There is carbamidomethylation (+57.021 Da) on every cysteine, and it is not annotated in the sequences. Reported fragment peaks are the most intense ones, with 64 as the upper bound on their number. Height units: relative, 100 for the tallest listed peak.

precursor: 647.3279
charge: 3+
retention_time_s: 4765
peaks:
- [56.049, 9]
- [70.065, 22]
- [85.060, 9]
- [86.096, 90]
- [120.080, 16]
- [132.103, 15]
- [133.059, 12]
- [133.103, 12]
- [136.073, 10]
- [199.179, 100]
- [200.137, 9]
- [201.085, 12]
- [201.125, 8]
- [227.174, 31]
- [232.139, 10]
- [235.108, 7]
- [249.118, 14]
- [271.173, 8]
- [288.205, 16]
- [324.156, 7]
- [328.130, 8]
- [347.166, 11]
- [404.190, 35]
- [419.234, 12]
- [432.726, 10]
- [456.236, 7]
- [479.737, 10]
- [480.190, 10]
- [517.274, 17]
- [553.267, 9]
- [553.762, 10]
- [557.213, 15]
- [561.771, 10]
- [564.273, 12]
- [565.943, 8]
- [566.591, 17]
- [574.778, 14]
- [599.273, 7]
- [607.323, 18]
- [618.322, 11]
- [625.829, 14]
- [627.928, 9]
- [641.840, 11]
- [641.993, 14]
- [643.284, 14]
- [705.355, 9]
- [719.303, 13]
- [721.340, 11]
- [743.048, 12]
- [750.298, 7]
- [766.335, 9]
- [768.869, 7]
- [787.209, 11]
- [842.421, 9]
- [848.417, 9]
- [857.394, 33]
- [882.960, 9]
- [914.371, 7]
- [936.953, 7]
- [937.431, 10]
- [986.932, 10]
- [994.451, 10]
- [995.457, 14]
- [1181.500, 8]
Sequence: IIPSFM[Oxidation]LQGGDFTLGDGR
How sure: 0.99
Modifications: oxidation on M6
Theoretical neutral mass: 1938.9509 Da
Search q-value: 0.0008
From protein: Peptidyl-prolyl cis-trans isomerase (L484_022005, W9RP45)
Neutral mass: 1938.962 Da
Explained peaks: imm(P) (70.065) | imm(L/I) (86.096) | imm(F) (120.080) | a2 (199.179) | b2 (227.174) | y2 (232.139) | int(SF) (235.108) | y3 (347.166) | y4 (404.190) | y5 (517.274) | y6 (618.322) | b6 (705.355) | y16^2+ (857.394) | y9 (937.431) | y10 (994.451)

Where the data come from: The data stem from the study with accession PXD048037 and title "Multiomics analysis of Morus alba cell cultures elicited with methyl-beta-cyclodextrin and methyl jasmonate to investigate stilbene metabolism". Organism(s): Morus alba. Experimental condition: material: suspension culture cells; extract: total protein, phenol extraction, tryptic digest. Cleavage enzyme: trypsin. The instrument was 6550 iFunnel Q-TOF LC/MS, and the fragmentation method was CID.